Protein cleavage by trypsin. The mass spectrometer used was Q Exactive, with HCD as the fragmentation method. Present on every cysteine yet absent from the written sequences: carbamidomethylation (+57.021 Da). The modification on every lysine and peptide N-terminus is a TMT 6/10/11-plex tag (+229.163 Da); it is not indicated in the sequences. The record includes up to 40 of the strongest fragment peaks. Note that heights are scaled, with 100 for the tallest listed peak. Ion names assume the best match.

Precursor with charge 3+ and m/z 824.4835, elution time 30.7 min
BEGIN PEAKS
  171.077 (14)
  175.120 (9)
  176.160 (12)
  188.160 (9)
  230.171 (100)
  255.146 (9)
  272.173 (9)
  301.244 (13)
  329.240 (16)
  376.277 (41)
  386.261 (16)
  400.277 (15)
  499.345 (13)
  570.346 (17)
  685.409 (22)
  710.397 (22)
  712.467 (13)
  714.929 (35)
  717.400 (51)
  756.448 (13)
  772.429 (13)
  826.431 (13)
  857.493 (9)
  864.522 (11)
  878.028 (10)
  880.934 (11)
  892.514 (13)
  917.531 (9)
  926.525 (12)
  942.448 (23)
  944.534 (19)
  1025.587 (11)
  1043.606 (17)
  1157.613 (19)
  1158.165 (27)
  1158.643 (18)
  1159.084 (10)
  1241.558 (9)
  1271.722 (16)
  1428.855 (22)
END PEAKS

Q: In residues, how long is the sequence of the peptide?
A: A total of 18 residues.

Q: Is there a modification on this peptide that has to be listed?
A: The answer is no.

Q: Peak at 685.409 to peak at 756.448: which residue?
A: The residue mass of alanine (A) is 71.037, which matches the gap of 71.039.

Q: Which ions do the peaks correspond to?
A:
ion	m/z
y(1) +K	376.28
y(4) +PED	717.40
y(9)	1428.86
y(9)++	714.93
b(1) +V	329.24
b(2) +G	386.26
b(3) +L	499.35
b(5) +GE	685.41
b(6) +A	756.45
b(7) +T	857.49
b(8) +S	944.53
b(9) +V	1043.61
b(14)++	878.03
b(8)-H2O	926.53
b(9)-H2O	1025.59
a(1)	301.24
intact tag	230.17

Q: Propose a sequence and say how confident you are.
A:
  VGLGEATSVPGTVKPEDK, very high

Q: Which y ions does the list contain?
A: y1, y4 and y9.

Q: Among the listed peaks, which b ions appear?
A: b1, b2, b3, b5, b6, b7, b8, b9 and b14.

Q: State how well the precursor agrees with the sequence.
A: The error is +1.4 ppm relative to the theoretical m/z of 824.4823.